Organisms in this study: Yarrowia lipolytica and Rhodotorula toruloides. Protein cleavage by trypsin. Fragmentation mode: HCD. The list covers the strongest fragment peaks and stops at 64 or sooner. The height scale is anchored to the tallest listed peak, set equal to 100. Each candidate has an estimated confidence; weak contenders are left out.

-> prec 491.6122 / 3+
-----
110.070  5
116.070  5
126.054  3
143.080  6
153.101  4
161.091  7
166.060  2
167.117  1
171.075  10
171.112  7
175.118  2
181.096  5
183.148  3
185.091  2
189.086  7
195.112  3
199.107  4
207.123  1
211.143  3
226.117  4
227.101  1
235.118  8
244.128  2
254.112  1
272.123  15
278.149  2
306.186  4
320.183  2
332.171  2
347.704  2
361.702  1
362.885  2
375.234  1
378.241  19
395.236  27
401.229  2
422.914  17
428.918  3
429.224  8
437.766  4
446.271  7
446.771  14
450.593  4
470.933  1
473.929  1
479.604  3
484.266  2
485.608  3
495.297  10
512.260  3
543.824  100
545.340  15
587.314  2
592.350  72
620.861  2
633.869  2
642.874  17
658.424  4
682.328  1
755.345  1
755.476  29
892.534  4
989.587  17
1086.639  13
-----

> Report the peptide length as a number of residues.
Peptide length = 14 residues.

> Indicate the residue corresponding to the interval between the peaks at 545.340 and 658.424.
For a gap of 113.084, the match is leucine or isoleucine (L/I), with residue mass 113.084.

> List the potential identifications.
STTPPPHPLVASLR, very strong, 99%

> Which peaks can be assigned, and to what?
543.82 y10++ | 592.35 y11++ | 755.48 y7 | 395.24 y11+++ | 378.24 y7++ | 989.59 y9 | 642.87 y12++ | 545.34 y5 | 272.12 b3-H2O | 446.77 y8++ | 1086.64 y10 | 171.08 b2-H2O | 495.30 y9++ | 429.22 PPPH internal | 235.12 PH internal | 171.11 VA internal | 446.27 y4 | 161.09 a2 | 189.09 b2 | 110.07 immonium H | 181.10 TP-H2O internal | 658.42 y6 | 892.53 y8 | 199.11 TP internal | 437.77 y8-H2O++ | 485.61 precursor-H2O+++ | 211.14 PL internal | 428.92 y12+++ | 183.15 PL-CO internal | 195.11 PP internal | 332.17 PPH internal | 175.12 y1 | 633.87 y12-H2O++ | 375.23 y3 | 207.12 PH-CO internal | 167.12 PP-CO internal